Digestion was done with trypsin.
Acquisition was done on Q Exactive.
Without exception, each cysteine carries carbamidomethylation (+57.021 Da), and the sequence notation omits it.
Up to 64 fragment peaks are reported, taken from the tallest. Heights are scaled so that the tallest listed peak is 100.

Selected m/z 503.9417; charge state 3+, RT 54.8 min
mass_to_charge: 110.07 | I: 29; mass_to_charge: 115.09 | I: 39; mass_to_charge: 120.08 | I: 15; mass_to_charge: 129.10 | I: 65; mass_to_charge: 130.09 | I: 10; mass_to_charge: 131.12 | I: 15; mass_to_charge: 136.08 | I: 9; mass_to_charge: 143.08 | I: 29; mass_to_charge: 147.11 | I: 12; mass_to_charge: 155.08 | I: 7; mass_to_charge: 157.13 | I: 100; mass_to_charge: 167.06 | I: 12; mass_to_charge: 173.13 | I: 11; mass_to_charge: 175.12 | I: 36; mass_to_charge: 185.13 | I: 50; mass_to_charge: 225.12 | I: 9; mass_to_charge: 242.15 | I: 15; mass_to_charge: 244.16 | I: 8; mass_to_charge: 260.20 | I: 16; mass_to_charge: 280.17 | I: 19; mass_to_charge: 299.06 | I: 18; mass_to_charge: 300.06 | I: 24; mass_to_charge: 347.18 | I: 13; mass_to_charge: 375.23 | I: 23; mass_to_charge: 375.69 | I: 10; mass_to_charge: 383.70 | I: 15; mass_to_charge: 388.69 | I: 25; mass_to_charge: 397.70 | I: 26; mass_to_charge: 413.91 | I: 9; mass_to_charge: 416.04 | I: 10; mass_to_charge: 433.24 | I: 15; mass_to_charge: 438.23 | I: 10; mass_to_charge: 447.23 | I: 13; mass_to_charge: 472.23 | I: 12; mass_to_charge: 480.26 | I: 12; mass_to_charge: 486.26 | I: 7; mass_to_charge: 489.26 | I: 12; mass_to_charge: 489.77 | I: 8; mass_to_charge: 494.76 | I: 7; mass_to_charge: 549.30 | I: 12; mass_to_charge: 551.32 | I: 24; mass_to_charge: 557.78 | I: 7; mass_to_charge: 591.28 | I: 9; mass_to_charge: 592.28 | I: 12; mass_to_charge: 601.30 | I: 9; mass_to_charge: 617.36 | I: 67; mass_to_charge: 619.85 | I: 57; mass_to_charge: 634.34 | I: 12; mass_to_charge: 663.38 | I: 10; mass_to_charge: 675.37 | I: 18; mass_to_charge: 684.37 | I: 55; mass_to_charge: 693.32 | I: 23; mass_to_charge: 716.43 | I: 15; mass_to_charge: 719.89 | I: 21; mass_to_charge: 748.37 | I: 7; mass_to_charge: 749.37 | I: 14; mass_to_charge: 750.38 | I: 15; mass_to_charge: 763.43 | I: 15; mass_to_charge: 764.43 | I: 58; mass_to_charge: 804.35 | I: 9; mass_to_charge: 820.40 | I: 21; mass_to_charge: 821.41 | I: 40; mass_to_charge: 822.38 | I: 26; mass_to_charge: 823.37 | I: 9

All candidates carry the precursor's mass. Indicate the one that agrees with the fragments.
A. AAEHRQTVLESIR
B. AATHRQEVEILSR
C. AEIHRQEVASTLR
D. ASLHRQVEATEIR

The peptide is AAEHRQTVLESIR (A). The counts of b and y ions that match are 12 for A, 9 for B, 2 for C and 2 for D.

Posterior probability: 99%
Assigned peaks: 110.07 -> Imm-H; 115.09 -> a2; 143.08 -> b2; 175.12 -> y1; 347.18 -> b6(2+); 375.23 -> y3; 388.69 -> b7-H2O(2+); 397.70 -> b7(2+); 447.23 -> b8(2+); 480.26 -> y12(3+); 486.26 -> y4-H2O; 551.32 -> y9(2+); 617.36 -> y5; 619.85 -> y10(2+); 675.37 -> y11-H2O(2+); 684.37 -> y11(2+); 716.43 -> y6; 719.89 -> y12(2+)